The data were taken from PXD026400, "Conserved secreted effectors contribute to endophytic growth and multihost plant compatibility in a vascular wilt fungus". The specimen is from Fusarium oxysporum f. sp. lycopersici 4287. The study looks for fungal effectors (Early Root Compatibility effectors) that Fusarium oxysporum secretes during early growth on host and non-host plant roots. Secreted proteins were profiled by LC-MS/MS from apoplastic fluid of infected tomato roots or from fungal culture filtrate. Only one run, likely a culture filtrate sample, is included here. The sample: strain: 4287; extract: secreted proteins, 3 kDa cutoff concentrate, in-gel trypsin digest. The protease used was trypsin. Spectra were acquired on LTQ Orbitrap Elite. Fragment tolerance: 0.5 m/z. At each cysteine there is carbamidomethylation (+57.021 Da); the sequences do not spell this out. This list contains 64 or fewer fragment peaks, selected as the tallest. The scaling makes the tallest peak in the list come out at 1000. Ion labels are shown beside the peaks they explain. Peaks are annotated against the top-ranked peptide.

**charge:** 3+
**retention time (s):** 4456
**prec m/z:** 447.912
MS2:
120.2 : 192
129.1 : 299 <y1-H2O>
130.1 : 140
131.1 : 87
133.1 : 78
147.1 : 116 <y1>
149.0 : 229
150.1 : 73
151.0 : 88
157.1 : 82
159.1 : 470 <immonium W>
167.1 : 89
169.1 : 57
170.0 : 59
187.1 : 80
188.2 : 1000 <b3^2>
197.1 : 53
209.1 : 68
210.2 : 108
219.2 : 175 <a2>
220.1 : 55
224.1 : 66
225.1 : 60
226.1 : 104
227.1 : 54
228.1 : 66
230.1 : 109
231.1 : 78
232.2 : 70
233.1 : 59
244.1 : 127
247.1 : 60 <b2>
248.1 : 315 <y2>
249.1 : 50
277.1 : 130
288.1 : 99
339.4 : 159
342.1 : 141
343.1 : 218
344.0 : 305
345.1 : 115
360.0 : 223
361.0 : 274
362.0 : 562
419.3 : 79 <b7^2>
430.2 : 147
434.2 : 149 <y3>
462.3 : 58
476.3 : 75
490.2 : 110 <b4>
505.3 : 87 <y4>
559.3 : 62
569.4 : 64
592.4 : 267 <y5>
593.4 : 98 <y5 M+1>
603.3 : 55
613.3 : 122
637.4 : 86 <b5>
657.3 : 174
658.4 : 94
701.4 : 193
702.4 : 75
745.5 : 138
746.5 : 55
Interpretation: FVKDFISAWTK
How sure: 99%
Intensity explained: 36%; Backbone bonds with an ion: 9 of 10; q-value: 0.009; Precursor neutral mass: 1340.714 Da